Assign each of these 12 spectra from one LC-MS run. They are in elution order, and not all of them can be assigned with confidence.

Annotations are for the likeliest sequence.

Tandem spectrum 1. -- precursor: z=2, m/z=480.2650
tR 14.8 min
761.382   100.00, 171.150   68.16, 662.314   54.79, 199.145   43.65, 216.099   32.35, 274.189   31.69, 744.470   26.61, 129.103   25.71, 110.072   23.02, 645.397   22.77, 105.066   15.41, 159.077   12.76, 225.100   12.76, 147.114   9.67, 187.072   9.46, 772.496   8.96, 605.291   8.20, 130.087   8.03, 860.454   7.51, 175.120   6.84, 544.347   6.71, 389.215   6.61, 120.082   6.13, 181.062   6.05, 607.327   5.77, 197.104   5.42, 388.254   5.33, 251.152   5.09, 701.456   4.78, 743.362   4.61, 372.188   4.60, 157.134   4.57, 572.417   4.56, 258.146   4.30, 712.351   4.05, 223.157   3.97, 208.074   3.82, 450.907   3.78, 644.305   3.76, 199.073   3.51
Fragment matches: 175.120: y1; 274.189: y2; 389.215: y3; 605.291: y5; 662.314: y6; 761.382: y7; 860.454: y8; 199.145: b2; 372.188: y3-NH3; 644.305: y6-H2O; 171.150: a2; 159.077: internal-GT; 258.146: internal-VGT
Peptide: VVVGTDN(+0.98)VR
P(correct): 98%

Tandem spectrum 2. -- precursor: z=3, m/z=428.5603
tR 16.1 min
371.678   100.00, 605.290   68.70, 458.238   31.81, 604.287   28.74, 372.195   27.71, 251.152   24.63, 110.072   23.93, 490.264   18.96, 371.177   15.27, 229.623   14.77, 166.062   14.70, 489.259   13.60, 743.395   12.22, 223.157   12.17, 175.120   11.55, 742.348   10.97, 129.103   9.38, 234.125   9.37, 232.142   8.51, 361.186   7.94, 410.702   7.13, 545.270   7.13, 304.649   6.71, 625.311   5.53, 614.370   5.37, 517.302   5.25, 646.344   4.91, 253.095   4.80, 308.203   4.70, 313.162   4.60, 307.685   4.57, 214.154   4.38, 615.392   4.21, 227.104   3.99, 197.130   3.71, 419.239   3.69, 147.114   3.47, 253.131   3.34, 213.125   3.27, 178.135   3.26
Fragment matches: 175.120: y1; 232.142: y2; 361.186: y3; 458.238: y4; 229.623: y4++; 545.270: y5; 625.311: b5; 313.162: b5++; 304.649: b5-NH3++; 110.072: imm. H
Peptide: KLHMDLSPEGR with an M+1 precursor
P(correct): 99%

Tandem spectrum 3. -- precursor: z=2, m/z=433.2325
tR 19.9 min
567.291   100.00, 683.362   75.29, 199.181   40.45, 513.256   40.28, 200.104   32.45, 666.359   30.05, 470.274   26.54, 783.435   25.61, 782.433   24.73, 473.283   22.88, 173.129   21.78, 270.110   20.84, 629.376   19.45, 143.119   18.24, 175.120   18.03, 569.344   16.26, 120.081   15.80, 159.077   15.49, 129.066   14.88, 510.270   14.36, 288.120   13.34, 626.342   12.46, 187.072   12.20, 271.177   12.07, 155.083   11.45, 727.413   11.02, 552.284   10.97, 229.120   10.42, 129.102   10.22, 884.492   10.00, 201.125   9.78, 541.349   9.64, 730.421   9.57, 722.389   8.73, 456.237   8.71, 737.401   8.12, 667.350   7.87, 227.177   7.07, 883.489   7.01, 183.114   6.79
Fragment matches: 175.120: y1; 510.270: y4; 567.291: y5; 666.359: y6; 737.401: y7; 129.066: b2; 200.104: b3; 120.081: imm. F
Peptide: AGAVGFSTR
P(correct): 99%

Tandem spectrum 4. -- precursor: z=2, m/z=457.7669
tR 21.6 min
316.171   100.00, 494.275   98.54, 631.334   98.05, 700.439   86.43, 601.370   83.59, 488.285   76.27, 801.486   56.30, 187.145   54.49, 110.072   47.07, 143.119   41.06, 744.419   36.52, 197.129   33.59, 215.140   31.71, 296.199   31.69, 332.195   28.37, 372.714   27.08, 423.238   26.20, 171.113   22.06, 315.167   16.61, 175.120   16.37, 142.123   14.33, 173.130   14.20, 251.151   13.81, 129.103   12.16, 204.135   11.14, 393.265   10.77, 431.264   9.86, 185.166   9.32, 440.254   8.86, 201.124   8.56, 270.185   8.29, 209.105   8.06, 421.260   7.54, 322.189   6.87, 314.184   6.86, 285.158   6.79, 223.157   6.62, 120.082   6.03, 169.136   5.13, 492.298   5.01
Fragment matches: 175.120: y1; 322.189: y2; 423.238: y3; 494.275: y4; 631.334: y5; 316.171: y5++; 744.419: y6; 372.714: y6++; 171.113: b2; 421.260: b4; 492.298: b5; 143.119: a2; 393.265: a4; 209.105: internal-HA; 223.157: internal-LH-CO; 251.151: internal-LH; 110.072: imm. H; 120.082: imm. F
Peptide: GLLHATFR
P(correct): 99%

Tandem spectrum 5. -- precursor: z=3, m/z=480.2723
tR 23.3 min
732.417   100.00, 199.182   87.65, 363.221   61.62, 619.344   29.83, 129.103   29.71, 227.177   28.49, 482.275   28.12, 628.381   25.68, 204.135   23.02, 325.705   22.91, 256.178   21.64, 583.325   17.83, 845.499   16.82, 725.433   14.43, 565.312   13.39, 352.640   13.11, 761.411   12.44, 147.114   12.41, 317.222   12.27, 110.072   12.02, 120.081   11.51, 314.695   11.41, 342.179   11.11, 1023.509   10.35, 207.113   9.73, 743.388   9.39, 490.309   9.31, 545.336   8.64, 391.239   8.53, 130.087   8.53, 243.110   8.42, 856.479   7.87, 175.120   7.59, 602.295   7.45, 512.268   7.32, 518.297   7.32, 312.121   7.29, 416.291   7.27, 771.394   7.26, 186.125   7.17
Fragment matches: 147.114: y1; 204.135: y2; 317.222: y3; 416.291: y4; 545.336: y5; 743.388: y7; 856.479: y8; 256.178: b2; 482.275: b4; 583.325: b5; 1023.509: b9; 512.268: b9++; 129.103: y1-H2O; 130.087: y1-NH3; 186.125: y2-H2O; 120.081: b2-NH3++; 565.312: b5-H2O
Peptide: RVPETLS(-18.01)EEVIGK
P(correct): 40%
Competing matches: RVPETLSE(-18.01)EVIGK - 15%; RVPET(-18.01)LSEEVIGK - 10%

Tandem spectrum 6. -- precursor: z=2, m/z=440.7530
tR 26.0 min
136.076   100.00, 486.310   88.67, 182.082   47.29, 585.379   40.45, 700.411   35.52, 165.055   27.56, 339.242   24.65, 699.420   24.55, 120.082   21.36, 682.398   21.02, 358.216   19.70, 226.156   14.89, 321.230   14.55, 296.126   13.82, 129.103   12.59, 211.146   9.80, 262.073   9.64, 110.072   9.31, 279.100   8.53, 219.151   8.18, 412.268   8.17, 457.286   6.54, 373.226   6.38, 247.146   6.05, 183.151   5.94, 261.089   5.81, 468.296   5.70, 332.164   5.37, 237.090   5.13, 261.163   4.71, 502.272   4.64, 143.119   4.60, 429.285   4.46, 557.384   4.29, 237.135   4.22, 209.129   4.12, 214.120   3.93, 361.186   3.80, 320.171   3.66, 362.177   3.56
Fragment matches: 182.082: y1; 296.126: y2; 226.156: b2; 339.242: b3; 486.310: b4; 585.379: b5; 699.420: b6; 279.100: y2-NH3; 209.129: b2-NH3; 321.230: b3-H2O; 468.296: b4-H2O; 682.398: b6-NH3; 557.384: a5; 183.151: internal-PI-CO; 211.146: internal-PI; 214.120: internal-VN; 219.151: internal-FV-CO; 247.146: internal-FV; 261.163: internal-IF; 358.216: internal-PIF; 361.186: internal-FVN; 457.286: internal-PIFV; 120.082: imm. F; 136.076: imm. Y
Peptide: KPIFVNY
P(correct): 98%

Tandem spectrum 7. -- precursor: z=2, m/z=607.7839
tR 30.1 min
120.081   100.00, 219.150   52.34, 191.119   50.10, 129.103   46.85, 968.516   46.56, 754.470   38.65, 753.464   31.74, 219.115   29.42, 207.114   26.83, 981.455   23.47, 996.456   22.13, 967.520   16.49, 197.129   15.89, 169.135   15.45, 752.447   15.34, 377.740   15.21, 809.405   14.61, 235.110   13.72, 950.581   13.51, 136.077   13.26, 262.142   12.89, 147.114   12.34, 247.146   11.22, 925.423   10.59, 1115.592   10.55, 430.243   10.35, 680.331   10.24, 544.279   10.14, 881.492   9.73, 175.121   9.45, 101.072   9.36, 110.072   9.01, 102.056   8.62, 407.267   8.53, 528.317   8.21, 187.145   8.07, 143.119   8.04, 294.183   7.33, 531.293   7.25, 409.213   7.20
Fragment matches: 262.142: y2; 409.213: y3; 680.331: y6; 925.423: y8; 996.456: y9; 219.115: b2; 191.119: a2; 102.056: imm. E; 120.081: imm. F
Peptide: AFANMAEAFKD
P(correct): 80%

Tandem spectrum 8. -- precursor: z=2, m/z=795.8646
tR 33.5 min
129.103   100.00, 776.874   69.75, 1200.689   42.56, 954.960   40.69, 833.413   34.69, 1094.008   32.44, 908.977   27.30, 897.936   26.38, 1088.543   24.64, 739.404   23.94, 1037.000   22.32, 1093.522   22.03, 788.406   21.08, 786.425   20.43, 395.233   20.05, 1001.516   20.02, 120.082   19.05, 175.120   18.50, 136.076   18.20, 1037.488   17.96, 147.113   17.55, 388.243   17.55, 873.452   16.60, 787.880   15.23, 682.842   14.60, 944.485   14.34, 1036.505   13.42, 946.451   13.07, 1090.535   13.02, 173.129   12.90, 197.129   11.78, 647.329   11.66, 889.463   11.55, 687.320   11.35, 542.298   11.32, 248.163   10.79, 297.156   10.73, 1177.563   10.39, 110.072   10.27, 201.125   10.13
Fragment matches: 147.113: y1; 248.163: y2; 395.233: y3; 542.298: y4; 786.425: y6; 873.452: y7; 944.485: y8; 1001.516: y9; 1088.543: y10; 129.103: y1-H2O; 120.082: imm. F
Peptide: SDN(+0.98)GQSGASPFFFTK
P(correct): 85%

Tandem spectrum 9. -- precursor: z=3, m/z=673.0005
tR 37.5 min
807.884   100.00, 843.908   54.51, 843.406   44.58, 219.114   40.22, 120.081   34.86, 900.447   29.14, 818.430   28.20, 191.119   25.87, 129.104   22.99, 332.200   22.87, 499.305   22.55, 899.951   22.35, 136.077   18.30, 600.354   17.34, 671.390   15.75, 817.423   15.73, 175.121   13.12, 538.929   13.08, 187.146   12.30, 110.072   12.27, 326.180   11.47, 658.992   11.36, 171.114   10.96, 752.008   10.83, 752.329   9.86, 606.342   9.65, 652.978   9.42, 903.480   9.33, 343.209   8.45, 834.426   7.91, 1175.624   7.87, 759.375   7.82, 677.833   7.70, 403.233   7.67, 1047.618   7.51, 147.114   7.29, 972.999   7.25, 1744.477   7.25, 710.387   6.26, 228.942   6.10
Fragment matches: 175.121: y1; 343.209: y3; 499.305: y5; 600.354: y6; 671.390: y7; 677.833: y14++; 807.884: y16++; 843.406: y17++; 899.951: y18++; 219.114: b2; 332.200: b3; 403.233: b4; 326.180: y3-NH3; 191.119: a2; 120.081: imm. F; 136.077: imm. Y; 843.908: y17++ iso1; 900.447: y18++ iso1
Peptide: AFIAPYDADFAAAATGVPAR and a sodium ion in place of a proton (+21.982 Da), position not fixed by the fragments
P(correct): 40%

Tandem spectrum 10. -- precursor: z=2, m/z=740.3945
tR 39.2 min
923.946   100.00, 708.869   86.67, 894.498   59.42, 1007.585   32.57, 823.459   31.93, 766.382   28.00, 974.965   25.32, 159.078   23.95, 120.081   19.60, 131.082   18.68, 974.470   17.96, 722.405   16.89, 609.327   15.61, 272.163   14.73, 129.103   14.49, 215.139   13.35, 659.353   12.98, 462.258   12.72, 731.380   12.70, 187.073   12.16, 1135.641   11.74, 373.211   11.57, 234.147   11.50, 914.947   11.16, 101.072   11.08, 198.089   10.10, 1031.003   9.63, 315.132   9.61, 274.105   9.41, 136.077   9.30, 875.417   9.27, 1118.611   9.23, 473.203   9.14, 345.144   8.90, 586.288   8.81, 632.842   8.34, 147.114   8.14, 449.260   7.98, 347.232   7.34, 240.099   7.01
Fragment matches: 147.114: y1; 234.147: y2; 347.232: y3; 462.258: y4; 609.327: y5; 722.405: y6; 823.459: y7; 894.498: y8; 1007.585: y9; 1135.641: y10; 632.842: y11++; 159.078: b2; 345.144: b4; 473.203: b5; 586.288: b6; 129.103: y1-H2O; 1118.611: y10-NH3; 198.089: b3-H2O; 131.082: a2; 731.380: prec-H2O++; 187.073: internal-GE; 215.139: internal-TL; 274.105: internal-SGE; 315.132: internal-GEQ; 101.072: imm. Q; 120.081: imm. F
Peptide: ASGEQLATLFDLSK
P(correct): 99%

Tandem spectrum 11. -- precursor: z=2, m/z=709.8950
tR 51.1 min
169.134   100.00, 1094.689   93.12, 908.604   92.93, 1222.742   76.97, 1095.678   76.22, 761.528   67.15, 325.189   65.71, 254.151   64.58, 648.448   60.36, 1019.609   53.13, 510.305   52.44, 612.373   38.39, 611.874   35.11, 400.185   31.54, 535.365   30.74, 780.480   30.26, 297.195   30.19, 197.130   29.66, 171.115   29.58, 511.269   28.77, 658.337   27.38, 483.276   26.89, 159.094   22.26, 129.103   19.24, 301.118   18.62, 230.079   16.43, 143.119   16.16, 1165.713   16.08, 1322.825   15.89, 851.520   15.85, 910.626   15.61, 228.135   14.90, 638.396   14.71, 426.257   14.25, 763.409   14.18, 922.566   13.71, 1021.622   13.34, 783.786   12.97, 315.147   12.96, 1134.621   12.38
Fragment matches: 638.396: y6; 780.480: y8; 851.520: y9; 426.257: y9++; 922.566: y10; 1019.609: y11; 510.305: y11++; 1134.621: y12; 171.115: b2; 400.185: b4; 129.103: y1-H2O; 143.119: a2
Peptide: VANDPAAAAVLAAHK
P(correct): 90%

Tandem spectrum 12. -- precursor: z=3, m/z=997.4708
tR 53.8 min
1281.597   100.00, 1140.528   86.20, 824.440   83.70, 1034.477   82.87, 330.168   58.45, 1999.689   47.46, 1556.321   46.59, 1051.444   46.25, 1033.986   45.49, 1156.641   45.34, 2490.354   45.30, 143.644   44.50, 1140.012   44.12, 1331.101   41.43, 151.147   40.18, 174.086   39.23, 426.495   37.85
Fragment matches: 824.440: y6; 1033.986: y18++; 1140.012: y20++; 1281.597: y22++; 1331.101: y23++; 330.168: b3
Peptide: DTIVPWPDPAATGFTFSEPDPELFYR with a sodium ion in place of a proton (+21.982 Da); the site is not settled
P(correct): 40%

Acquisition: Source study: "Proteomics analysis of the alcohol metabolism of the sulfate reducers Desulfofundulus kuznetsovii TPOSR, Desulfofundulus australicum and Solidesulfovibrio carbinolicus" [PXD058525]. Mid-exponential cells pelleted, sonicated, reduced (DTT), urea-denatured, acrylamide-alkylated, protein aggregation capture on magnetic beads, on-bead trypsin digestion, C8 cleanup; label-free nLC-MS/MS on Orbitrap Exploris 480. The peptides result from digestion with trypsin. The instrument in this experiment was Orbitrap Exploris 480; ions were fragmented by HCD.